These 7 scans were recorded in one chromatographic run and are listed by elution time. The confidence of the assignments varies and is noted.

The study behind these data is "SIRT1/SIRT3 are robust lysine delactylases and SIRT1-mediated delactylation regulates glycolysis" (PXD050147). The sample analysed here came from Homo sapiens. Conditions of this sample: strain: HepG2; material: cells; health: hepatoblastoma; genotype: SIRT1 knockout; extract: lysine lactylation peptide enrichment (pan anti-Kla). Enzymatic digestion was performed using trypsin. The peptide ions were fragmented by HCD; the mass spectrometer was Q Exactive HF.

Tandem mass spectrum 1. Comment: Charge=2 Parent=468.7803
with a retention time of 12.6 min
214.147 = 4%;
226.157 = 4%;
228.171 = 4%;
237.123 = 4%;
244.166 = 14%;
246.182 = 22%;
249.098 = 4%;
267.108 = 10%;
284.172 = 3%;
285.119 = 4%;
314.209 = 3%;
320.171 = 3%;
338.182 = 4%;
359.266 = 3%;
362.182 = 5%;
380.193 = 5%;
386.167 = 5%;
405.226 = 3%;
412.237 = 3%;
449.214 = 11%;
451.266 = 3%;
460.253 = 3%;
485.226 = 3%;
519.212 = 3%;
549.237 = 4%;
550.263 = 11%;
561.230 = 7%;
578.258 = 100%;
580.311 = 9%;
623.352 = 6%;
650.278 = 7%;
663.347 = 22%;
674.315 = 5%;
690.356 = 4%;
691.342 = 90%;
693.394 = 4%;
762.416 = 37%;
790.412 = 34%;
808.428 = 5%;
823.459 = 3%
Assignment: IK[Lactyl]HEIPK (prob. 40%) or anything else (prob. 60%)
Peak identities: y2 (244.166); b4 (580.311); y5 (623.352); b5 (693.394); y2-18 (226.157); b2 (314.209); b3 (451.266); y6^2 (412.237); y6 (823.459)

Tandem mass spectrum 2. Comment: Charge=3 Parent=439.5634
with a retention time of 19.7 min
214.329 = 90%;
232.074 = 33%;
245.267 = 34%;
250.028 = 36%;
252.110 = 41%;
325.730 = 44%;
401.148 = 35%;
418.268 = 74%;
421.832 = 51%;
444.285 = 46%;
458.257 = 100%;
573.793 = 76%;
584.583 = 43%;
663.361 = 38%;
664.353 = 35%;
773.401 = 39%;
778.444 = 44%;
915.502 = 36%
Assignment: AVAC[Carbamidomethyl]HNFVK[Lactyl]AK (prob. 35%) or AVAC[Carbamidomethyl]HNFVKAK[Lactyl] (prob. 5%) or anything else (prob. 60%)
Peak identities under the best match: y7^2 (458.257); y9^2 (573.793); y3 (418.268); y6 (778.444); y7 (915.502)

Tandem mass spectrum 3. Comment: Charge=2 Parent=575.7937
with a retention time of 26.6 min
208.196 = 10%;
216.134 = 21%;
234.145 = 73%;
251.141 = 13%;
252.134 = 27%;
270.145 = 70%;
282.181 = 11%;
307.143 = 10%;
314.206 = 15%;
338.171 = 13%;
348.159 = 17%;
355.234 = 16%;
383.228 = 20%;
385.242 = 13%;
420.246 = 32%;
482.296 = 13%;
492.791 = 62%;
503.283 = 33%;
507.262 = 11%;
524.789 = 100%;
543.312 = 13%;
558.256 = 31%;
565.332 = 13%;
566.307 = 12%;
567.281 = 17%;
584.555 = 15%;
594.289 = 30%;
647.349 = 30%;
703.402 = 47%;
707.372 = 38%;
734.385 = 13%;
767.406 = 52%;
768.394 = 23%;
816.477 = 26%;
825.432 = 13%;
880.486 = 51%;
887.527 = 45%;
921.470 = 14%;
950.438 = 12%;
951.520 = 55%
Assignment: ASADVLSK[Lactyl]C[Carbamidomethyl]K (prob. 40%) or anything else (prob. 60%)
Peak identities: y5 (707.372); y4 (594.289); precursor-17^2 (567.281); y7 (921.470); y3 (507.262); y2 (307.143)

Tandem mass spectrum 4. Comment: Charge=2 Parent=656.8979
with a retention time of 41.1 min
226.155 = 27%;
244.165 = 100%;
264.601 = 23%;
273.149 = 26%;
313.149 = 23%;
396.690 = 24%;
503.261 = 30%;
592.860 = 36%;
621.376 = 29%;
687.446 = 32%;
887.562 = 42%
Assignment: AGPSLK[Lactyl]TTLKPK (prob. 85%) or anything else (prob. 15%)
Mods: lactylation on K6; Calculated mass: 1311.7762 Da; Matched intensity: 74%; From protein: SIN3-HDAC complex-associated factor (SINHCAF, Q9NP50); Organism: Homo sapiens
Peak identities: y2 (244.165); y7 (887.562); y10^2 (592.860); y6 (687.446); y11^2 (621.376); y2-18 (226.155); b4 (313.149)

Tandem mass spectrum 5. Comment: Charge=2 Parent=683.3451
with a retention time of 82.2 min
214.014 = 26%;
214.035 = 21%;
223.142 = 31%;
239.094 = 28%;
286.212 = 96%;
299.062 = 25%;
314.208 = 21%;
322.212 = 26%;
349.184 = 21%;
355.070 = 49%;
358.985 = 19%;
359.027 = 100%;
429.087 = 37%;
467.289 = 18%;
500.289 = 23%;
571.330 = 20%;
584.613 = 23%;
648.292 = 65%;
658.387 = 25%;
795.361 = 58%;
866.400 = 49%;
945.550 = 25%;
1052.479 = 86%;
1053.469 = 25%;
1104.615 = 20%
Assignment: K[Lactyl]LWAFPSDSSR (prob. 90%)
Mods: lactylation on K1; Calculated mass: 1364.6725 Da; Matched intensity: 47%; From protein: HMG box transcription factor BBX (BBX, Q8WY36); Organism: Homo sapiens
Peak identities: a2 (286.212); y9 (1052.479); y6 (648.292); y7 (795.361); y8 (866.400); b3 (500.289); b2 (314.208); y3 (349.184); b4 (571.330)

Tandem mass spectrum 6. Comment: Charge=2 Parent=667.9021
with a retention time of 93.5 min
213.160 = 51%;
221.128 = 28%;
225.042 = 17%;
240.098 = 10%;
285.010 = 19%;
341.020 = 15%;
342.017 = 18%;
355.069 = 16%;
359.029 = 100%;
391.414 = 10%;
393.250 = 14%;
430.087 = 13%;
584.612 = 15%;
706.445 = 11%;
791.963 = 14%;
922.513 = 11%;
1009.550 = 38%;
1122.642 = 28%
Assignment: LVLSSEK[Lactyl]LFVK (prob. 90%)
Mods: lactylation on K7; Calculated mass: 1333.7857 Da; Matched intensity: 36%; From protein: Histidine protein methyltransferase 1 homolog (METTL18, O95568); Organism: Homo sapiens
Peak identities: b2 (213.160); y8 (1009.550); y9 (1122.642); y3 (393.250); y5 (706.445); y7 (922.513)

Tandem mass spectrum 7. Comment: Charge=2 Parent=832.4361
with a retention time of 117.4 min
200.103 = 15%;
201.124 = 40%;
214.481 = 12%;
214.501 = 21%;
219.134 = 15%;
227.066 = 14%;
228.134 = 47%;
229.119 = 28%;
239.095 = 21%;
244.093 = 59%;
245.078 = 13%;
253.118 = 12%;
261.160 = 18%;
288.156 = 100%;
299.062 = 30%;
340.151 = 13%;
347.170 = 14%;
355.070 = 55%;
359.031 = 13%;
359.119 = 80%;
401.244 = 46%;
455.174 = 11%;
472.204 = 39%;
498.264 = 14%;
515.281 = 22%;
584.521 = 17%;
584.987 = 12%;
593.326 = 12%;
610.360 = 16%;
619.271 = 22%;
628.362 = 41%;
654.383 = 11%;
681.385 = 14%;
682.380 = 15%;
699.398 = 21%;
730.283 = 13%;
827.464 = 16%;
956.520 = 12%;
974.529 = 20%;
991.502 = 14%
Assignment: SK[Lactyl]LNLAQFLNEDLS (prob. 75%) or anything else (prob. 25%)
Peak identities: b2 (288.156); NED internal (359.119); b3 (401.244); b5 (628.362); y2-18 (201.124); LNED internal (472.204); b4 (515.281); b6 (699.398); b8 (974.529); b5-18 (610.360); b7 (827.464); y2 (219.134); b6-17 (682.380); b6-18 (681.385); b4-17 (498.264); AQF internal (347.170); b8-18 (956.520)